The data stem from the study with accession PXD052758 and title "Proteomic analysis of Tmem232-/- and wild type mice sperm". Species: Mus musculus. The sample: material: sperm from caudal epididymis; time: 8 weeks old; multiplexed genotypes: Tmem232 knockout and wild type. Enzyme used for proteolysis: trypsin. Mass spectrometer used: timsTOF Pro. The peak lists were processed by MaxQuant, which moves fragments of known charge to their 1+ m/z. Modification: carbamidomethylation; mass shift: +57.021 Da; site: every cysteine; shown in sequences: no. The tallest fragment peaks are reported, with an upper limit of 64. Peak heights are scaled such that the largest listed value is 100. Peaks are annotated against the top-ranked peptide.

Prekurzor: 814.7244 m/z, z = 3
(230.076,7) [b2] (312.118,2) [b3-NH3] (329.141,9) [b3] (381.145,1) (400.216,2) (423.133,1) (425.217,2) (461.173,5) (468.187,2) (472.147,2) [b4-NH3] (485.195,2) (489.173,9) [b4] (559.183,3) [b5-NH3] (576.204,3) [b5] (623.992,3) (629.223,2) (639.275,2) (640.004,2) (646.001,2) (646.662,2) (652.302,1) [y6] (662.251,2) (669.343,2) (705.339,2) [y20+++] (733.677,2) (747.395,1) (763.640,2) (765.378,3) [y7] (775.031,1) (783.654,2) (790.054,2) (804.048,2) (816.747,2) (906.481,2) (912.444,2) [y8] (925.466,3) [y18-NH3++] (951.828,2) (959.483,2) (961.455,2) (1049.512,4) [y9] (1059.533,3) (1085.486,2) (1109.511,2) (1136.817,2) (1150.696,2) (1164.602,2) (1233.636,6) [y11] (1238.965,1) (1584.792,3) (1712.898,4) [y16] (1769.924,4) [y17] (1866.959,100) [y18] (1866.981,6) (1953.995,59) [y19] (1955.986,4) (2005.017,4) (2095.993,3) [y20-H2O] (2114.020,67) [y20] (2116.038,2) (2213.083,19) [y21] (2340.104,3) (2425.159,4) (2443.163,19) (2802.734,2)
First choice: DNVCSPGGATIHALHFLESGGFR [99%]
Modifications: only the fixed ones; Calculated monoisotopic mass: 2441.1546 Da; Mass error: -1.3 ppm; Explained intensity: 73%; Cleavages seen: 11 of 22; Order not shown by the fragments: D1-N2, G8-H12, A13-L14, E18-R23